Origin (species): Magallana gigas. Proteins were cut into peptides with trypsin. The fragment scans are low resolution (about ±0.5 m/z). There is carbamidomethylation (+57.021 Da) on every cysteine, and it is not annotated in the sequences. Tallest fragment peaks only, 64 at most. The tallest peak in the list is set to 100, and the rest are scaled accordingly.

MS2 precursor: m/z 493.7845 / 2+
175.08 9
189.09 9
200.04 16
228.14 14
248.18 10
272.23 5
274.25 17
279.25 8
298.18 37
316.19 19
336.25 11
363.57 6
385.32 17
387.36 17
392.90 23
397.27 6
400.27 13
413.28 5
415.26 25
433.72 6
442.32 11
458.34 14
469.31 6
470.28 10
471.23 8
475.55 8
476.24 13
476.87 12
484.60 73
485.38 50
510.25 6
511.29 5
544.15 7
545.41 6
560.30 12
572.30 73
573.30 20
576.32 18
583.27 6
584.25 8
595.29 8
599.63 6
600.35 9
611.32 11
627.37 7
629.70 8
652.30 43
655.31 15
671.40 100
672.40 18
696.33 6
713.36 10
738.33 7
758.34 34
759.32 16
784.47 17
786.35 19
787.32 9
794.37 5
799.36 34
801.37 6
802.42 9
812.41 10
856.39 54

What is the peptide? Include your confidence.
#1 DSIVNAIVR: very strong

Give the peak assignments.
  274.25 y2
  387.36 y3
  458.34 y4
  572.30 y5
  671.40 y6
  336.25 y6 2+
  784.47 y7
  392.90 y7 2+
  316.19 b3
  415.26 b4
  600.35 b6
  713.36 b7
  812.41 b8
  298.18 b3-H2O
  397.27 b4-H2O
  583.27 b6-NH3
  696.33 b7-NH3
  794.37 b8-H2O
  175.08 a2 or y1
  484.60 parent-H2O 2+
  573.30 y5 13C
  672.40 y6 13C

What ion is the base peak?
The annotation at m/z 671.40 is y6, which stands for the last 6 residues (VNAIVR), charge 1+.